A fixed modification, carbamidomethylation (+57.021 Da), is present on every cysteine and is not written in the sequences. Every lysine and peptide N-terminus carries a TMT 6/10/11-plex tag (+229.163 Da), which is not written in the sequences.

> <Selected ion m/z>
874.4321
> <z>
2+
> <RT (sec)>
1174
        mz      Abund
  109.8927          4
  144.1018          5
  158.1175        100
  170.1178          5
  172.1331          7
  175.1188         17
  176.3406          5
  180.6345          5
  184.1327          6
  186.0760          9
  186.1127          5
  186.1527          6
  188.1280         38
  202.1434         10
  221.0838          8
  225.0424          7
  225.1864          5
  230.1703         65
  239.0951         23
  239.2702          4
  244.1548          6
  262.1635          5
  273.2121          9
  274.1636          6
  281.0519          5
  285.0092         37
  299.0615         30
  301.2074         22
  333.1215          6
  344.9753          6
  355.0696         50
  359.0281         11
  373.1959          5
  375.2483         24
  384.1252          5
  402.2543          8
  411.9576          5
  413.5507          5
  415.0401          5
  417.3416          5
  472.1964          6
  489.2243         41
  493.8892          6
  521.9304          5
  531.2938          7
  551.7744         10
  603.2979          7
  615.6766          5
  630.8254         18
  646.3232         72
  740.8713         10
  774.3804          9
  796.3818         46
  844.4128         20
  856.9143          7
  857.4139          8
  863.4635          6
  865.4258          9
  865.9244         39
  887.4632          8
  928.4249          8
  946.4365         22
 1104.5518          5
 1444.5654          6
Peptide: ATEDQLSERPCGR (99%)
Modifications: only the fixed ones
Share of listed intensity explained: 33%
Bonds covered: 8 of 12
Protein: Rho guanine nucleotide exchange factor 6 (Arhgef6, Q8K4I3)
Residues: 109-121
Protein's organism: Mus musculus
Precursor neutral mass: 1746.850 Da
Order not fixed by the main ion series: S7-R9, P10-G12
Identified fragments: 175.1188 y1, 489.2243 y4, 551.7744 y9++, 301.2074 b1, 402.2543 b2, 531.2938 b3, 646.3232 b4, 774.3804 b5, 887.4632 b6, 472.1964 y4-NH3, 273.2121 a1, 865.4258 prec-H2O++, 865.9244 prec-NH3++, 230.1703 tag ion

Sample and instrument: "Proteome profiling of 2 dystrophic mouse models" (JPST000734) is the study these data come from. Organism: Mus musculus. Experimental condition: strain: C57BL/6 background; material: tibialis anterior muscle; health: mixed: healthy and Duchenne muscular dystrophy models; multiplexed genotypes: wild type, mdx, mdx52 (3 mice each); fraction: IEF fraction 58. Protease: trypsin. Instrument used: Q Exactive. Fragmentation used: HCD.